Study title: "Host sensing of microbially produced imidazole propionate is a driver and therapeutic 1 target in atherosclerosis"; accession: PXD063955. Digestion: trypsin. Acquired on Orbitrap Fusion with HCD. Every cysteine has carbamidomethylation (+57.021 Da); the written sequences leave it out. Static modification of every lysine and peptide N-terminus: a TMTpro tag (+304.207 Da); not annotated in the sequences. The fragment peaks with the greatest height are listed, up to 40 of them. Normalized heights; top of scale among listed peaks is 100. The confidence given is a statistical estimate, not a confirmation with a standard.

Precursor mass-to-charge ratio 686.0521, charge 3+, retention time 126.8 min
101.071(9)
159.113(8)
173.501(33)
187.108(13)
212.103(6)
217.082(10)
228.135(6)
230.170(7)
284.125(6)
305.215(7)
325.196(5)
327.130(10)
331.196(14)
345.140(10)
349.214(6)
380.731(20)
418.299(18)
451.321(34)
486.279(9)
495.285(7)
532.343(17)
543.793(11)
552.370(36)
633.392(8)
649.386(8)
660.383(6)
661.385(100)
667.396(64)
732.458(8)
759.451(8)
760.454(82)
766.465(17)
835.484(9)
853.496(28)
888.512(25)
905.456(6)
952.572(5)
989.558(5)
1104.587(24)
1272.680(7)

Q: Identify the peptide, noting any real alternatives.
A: INEVQTDVSVDTK
Posterior probability: 0.99
Other possibilities: nothing close

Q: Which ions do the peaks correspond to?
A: {"101.07": "immonium Q", "159.11": "int VS-CO", "187.11": "int VS", "217.08": "int TD", "228.14": "int VQ", "305.22": "whole tag", "325.20": "y3-H2O^2+", "327.13": "int QTD-H2O", "345.14": "int QTD", "418.30": "b1", "451.32": "y1", "532.34": "b2", "552.37": "y2", "633.39": "a3", "649.39": "y3-H2O", "661.39": "b3", "667.40": "y3", "732.46": "a4", "760.45": "b4", "766.47": "y4", "835.48": "y5-H2O", "853.50": "y5", "888.51": "b5", "952.57": "y6", "989.56": "b6", "1104.59": "b7", "1272.68": "b9-H2O"}

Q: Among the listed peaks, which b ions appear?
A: b1, b2, b3, b4, b5, b6 and b7.

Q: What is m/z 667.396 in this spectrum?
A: m/z 667.396 = y3; the last 3 residues (DTK), charge 1+.

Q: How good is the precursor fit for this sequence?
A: Calc. m/z 686.0521, error 0.0 ppm.